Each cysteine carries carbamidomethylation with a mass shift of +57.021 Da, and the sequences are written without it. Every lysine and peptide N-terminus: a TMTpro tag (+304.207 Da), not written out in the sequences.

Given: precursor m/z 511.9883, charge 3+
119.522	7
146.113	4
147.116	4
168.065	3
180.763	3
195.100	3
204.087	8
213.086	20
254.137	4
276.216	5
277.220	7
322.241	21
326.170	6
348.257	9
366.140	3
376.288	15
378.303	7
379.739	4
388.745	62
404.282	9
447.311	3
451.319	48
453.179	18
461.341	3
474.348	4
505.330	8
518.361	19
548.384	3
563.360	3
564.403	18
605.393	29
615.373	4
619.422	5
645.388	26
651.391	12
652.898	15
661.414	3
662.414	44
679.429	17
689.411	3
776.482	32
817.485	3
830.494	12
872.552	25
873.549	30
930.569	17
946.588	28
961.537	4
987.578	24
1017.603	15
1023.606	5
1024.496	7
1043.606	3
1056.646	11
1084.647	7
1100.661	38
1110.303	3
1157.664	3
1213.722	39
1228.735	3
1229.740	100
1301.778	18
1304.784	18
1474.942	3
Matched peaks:
451.319: y1 +K
564.403: y2 +L
679.429: y3 +D
776.482: y4 +P
388.745: y4^2
946.588: y6 +GL
548.384: z2 +LK
873.549: z5 +LPD
930.569: z6 +G
1017.603: z7 +S
404.282: b1 +V
645.388: b4 +PSG
518.361: c2 +VP
605.393: c3 +S
662.414: c4 +G
872.552: c6 +LP
987.578: c7 +D
1100.661: c8 +L
661.414: y3-H2O
379.739: y4-H2O^2
376.288: a1
213.086: internal-PD
326.170: internal-LPD
Best candidate: VPSGLPDLK - 0.99
Modified residues: only the fixed ones; Formula: C58[13C]14H122N12[15N]4O19; Matched intensity: 57%; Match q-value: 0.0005; From protein: Biglycan (BGN, P21810); Measured neutral mass: 1532.943 Da

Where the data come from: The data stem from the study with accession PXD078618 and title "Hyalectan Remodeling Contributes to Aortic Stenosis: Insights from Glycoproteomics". The specimen is from Homo sapiens. Recorded for this sample: material: aortic valve leaflet; extract: guanidine HCl extract, glycopeptide enriched (HILIC-Z); multiplexed groups: control valve, noncalcified and calcified regions of diseased valve, pooled reference. Digestion: trypsin. The instrument was Orbitrap Ascend, and the fragmentation method was EThcD.